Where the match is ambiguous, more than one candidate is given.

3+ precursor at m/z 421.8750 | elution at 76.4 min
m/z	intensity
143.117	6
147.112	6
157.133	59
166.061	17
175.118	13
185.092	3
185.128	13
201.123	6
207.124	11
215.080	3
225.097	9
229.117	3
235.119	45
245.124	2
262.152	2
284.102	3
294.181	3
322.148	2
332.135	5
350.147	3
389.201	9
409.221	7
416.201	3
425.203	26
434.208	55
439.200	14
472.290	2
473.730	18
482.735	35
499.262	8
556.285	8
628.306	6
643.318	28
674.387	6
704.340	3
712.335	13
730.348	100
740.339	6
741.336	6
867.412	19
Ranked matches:
* ALDPHSSFFSR (99%)
Monoisotopic mass: 1262.6044 Da
Precursor error: -1.0 ppm
Explained intensity: 82%
Cleavages seen: 9 of 10
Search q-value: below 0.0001
Precursor neutral mass: 1262.603 Da
Assignments:
- a2+, 157.133
- y1+, 175.118
- b2+, 185.128
- int LD-CO, 201.123
- int PH-CO, 207.124
- int HS, 225.097
- int LD, 229.117
- int PH, 235.119
- y2-NH3+, 245.124
- y2+, 262.152
- int PHS, 322.148
- int DPH, 350.147
- y3+, 409.221
- parent-NH3+++, 416.201
- y7-H2O++, 425.203
- y7++, 434.208
- y8-H2O++, 473.730
- y8++, 482.735
- y4+, 556.285
- y5+, 643.318
- y6-H2O+, 712.335
- y6+, 730.348
- y7+, 867.412

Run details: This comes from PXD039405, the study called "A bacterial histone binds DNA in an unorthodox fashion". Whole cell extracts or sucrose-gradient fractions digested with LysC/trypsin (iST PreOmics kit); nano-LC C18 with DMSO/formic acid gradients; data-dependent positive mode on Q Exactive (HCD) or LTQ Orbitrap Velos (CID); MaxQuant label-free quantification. Sample conditions: organism: Bdellovibrio bacteriovorus; material: cells; extract: whole cell extract; method: Q Exactive, HCD, 120 min gradient. Cleavage enzyme: trypsin. Fragmentation: HCD.